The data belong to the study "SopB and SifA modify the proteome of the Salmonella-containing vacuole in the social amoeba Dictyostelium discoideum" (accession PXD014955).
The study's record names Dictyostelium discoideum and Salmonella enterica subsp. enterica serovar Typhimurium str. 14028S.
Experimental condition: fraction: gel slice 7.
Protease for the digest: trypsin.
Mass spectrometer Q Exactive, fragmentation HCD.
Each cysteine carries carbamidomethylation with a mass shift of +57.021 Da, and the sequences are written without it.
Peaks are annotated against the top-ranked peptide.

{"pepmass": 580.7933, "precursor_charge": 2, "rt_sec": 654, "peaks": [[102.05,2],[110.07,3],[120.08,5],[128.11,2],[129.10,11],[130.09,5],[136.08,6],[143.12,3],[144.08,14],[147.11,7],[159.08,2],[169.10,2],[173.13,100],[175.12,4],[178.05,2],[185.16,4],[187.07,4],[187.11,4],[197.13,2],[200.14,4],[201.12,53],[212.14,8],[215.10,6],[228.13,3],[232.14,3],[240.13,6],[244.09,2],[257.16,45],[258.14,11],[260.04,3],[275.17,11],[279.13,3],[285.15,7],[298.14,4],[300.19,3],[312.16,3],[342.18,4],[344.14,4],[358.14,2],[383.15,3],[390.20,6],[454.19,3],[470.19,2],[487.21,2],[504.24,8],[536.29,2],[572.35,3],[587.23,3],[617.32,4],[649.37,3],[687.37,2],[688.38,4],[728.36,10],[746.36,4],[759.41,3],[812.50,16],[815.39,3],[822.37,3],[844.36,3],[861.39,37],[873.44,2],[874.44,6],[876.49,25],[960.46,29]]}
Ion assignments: y1 +K = 147.11, y2 +Q = 275.17, y3 +D = 390.20, y4 +N = 504.24, y5 +I = 617.32, y6 +T[Formyl] = 746.36, y7 +D = 861.39, y8 +V = 960.46, b2 +SL = 201.12, b3 +V = 300.19, y1-H2O = 129.10, y1-NH3 = 130.09, y2-H2O = 257.16, y2-NH3 = 258.14, y4-NH3 = 487.21, y6-H2O = 728.36, y7-NH3 = 844.36, a2 = 173.13, int. VD-CO = 187.11, int. IN-CO = 200.14, int. VD = 215.10, int. IN = 228.13, int. DQ = 244.09, int. VDT[Formyl] = 344.14, int. NDQ = 358.14
Top candidate: SLVDT[Formyl]INDQK [90%]
Calculated monoisotopic mass: 1159.5721 Da; Bonds covered: 8 of 9; Neutral mass: 1159.572 Da; Residues whose order the peaks leave open: S1-L2